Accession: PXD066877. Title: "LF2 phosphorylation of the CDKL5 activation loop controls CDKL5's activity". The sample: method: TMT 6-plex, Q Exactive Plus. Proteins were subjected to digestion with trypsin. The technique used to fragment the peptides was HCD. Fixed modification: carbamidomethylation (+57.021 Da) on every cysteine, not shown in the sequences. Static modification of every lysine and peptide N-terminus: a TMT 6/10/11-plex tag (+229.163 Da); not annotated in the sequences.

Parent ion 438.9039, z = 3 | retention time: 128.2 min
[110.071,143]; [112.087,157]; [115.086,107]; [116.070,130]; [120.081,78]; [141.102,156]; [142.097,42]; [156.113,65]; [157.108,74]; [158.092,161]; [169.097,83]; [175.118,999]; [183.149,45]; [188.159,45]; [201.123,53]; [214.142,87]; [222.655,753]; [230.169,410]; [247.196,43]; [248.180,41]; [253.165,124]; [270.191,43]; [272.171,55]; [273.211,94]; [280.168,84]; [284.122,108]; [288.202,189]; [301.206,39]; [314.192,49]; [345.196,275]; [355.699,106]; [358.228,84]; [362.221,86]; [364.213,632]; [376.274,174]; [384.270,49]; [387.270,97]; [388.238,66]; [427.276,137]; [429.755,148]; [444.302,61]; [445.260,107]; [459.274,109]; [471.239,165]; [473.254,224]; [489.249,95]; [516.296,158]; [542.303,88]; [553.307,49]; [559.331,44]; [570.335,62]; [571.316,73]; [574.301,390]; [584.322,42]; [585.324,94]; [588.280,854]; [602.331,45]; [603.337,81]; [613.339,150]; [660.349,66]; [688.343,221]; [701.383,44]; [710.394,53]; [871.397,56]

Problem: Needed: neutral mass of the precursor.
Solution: It is 1313.690 Da, since (m/z − 1.00728) × 3 gives that value.

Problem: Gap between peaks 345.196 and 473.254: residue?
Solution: The residue mass of glutamine (Q) is 128.059, which matches the gap of 128.058.

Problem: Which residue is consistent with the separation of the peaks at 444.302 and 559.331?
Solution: Subtraction gives 115.029, which matches the residue mass of aspartate (D) (115.027).

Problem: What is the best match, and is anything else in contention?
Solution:
* DQDPADLRR (confidence 0.99)

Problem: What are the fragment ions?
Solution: 175.12 is y1, 588.28 is b3, 222.66 is y3++, 364.21 is y6++, 230.17 is whole tag, 345.20 is b1, 473.25 is b2, 158.09 is y1-NH3, 112.09 is immonium R-NH3, 141.10 is internal PA-CO, 613.34 is y5-NH3, 427.28 is y3-NH3, 284.12 is internal DPA, 445.26 is a2, 355.70 is y6-NH3++, 542.30 is y4-NH3, 214.14 is y3-NH3++, 280.17 is y4++, 169.10 is internal PA, 157.11 is y1-H2O, 444.30 is y3, 871.40 is b6, 710.39 is y6-NH3, 314.19 is y2-NH3, 553.31 is internal PADLR, 559.33 is y4, 270.19 is internal LR

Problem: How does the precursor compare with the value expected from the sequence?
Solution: Against the calculated m/z of 438.9036, the error is +0.6 ppm.

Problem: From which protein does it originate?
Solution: Flagellar associated protein (CHLRE_14g614850v5, A0A2K3CXH6), residues 28 to 36.

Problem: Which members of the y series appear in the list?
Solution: y1, y3, y4 and y6.